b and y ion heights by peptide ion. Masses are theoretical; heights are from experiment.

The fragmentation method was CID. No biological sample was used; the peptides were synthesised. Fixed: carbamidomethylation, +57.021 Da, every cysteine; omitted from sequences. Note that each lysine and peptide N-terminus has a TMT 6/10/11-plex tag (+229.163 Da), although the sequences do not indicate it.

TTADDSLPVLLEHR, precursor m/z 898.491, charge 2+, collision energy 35
733.357;100 <b5>
1063.626;92 <y9>
618.330;78 <b4>
863.510;64 <y7>
1178.653;60 <y10>
820.389;46 <b6>
933.473;38 <b7>
1484.805;34 <b12>
312.178;19 <y2>
1621.864;19 <b13>
1242.678;18 <b10>
667.389;17 <y5>
811.435;16 <b13++>
647.344;14 <y11++>
1293.680;14 <y11>
1465.765;13 <y13>
331.218;12 <b1>
554.305;11 <y4>
976.594;11 <y8>
1129.594;11 <b9>
1364.717;11 <y12>
503.303;10 <b3>
589.830;10 <y10++>
682.862;10 <y12++>
1030.525;10 <b8>
1355.762;10 <b11>
432.266;6 <b2>
441.220;5 <y3>
532.317;5 <y9++>
488.801;3 <y8++>
766.457;3 <y6>

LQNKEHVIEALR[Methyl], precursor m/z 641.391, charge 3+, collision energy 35
810.977;100 <b10++>
604.861;96 <b6++>
775.459;94 <b9++>
714.451;87 <y6>
851.510;71 <y7>
536.332;70 <b5++>
615.382;55 <y5>
654.395;48 <b7++>
790.460;42 <y11++>
867.519;40 <b11++>
585.356;34 <b3>
302.219;33 <y2>
710.937;31 <b8++>
343.254;21 <b1>
471.313;21 <b2>
373.256;19 <y3>
502.298;15 <y4>
726.430;15 <y10++>
189.135;13 <y1>
980.552;13 <y8>
426.259;10 <y7++>
490.780;10 <y8++>
1071.656;8 <b5>
669.409;7 <y9++>
357.729;4 <y6++>
942.614;2 <b4>

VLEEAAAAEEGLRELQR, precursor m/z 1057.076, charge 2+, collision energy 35
771.445;100 <b5>
913.519;94 <b7>
700.408;82 <b4>
842.482;76 <b6>
1113.599;76 <b9>
984.556;73 <b8>
871.511;70 <y7>
1242.641;64 <b10>
970.020;61 <b16++>
571.365;58 <b3>
1000.553;48 <y8>
1413.745;33 <y13>
701.405;30 <y5>
329.239;27 <b1>
707.376;27 <y13++>
442.323;24 <b2>
892.961;24 <y16++>
905.991;24 <b15++>
416.262;21 <y3>
545.304;21 <y4>
1939.033;21 <b16>
849.449;18 <b14++>
671.857;15 <y12++>
1271.670;15 <y11>
1697.891;15 <b14>
836.418;12 <y15++>
1129.596;12 <y9>
1200.633;12 <y10>
1568.848;12 <b13>
814.489;9 <y6>
1342.707;9 <y12>
1542.787;9 <y14>
1784.914;9 <y16>
1299.663;6 <b11>
1412.747;6 <b12>
500.780;3 <y8++>
600.820;3 <y10++>
636.339;3 <y11++>
784.928;3 <b13++>
1671.830;3 <y15>
1810.975;3 <b15>

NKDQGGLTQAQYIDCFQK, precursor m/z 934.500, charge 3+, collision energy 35
881.978;100 <b12++>
800.446;92 <b11++>
701.471;49 <b2>
811.433;49 <y4>
926.460;46 <y5>
736.417;40 <b10++>
996.034;40 <b14++>
1039.544;31 <y6>
408.753;28 <b3++>
376.276;23 <y1>
816.498;23 <b3>
1202.608;22 <y7>
586.345;18 <b7++>
1213.612;17 <b17++>
529.803;15 <b6++>
651.403;14 <y3>
1076.049;12 <b15++>
463.734;11 <y5++>
472.782;11 <b4++>
900.961;11 <y13++>
1401.703;11 <y9>
1001.578;9 <b5>
601.807;8 <y7++>
636.869;8 <b8++>
1171.684;8 <b7>
504.334;6 <y2>
765.385;6 <y10++>
872.451;6 <y12++>
1149.583;6 <b16++>
1272.731;6 <b8>
1400.790;6 <b9>
1471.827;6 <b10>
520.276;5 <y6++>
944.557;5 <b4>
1330.666;5 <y8>
501.293;3 <b5++>
993.501;3 <y15++>
1058.599;3 <b6>
1599.885;3 <b11>
1630.810;3 <y11>
344.213;2 <b1>
1051.015;2 <y16++>
1529.762;2 <y10>
1985.995;2 <y15>